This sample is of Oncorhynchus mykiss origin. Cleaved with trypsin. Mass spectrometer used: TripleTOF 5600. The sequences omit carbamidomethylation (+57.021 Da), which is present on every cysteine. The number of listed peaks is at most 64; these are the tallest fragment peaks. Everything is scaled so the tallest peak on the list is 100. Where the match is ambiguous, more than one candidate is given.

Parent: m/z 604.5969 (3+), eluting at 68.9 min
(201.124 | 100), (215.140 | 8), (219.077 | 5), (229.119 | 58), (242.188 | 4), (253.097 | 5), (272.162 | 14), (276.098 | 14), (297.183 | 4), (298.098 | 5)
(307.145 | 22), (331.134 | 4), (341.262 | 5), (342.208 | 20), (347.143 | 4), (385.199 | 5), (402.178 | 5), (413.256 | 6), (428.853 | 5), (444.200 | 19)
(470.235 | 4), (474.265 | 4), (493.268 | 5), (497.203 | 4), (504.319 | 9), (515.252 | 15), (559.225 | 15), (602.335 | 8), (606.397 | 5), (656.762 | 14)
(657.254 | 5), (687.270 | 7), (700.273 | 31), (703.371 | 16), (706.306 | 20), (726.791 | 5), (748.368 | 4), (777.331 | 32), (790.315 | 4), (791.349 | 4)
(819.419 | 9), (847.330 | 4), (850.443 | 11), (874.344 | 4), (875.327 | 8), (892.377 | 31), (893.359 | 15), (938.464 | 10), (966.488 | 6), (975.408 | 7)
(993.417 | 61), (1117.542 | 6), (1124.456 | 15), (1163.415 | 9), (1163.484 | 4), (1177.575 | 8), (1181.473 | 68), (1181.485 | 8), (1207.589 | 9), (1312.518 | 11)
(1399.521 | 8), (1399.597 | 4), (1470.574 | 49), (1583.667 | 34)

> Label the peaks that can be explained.
307.15 [y2 +CK], 444.20 [y3 +H], 559.23 [y4 +D], 706.31 [y5 +F], 777.33 [y6 +A], 892.38 [y7 +D], 993.42 [y8 +T], 497.20 [y8(2+)], 1124.46 [y9 +M], 1181.47 [y10 +G], 1312.52 [y11 +M], 656.76 [y11(2+)], 1399.52 [y12 +S], 700.27 [y12(2+)], 1470.57 [y13 +A], 1583.67 [y14 +L], 229.12 [b2 +DL], 342.21 [b3 +L], 874.34 [y7-18], 875.33 [y7-17], 975.41 [y8-18], 1163.48 [y10-18], 726.79 [y13-18(2+)], 201.12 [a2], 272.16 [LAS internal], 298.10 [HC internal]

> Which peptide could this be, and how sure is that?
* DLLASMGMTDAFDHCK - 99%
Probably co-isolated: LKVPPAINQFTQALDR (3+), giving 242.19 [b2], 474.27 [y4], 606.40 [b6], 703.37 [y6], 850.44 [y7]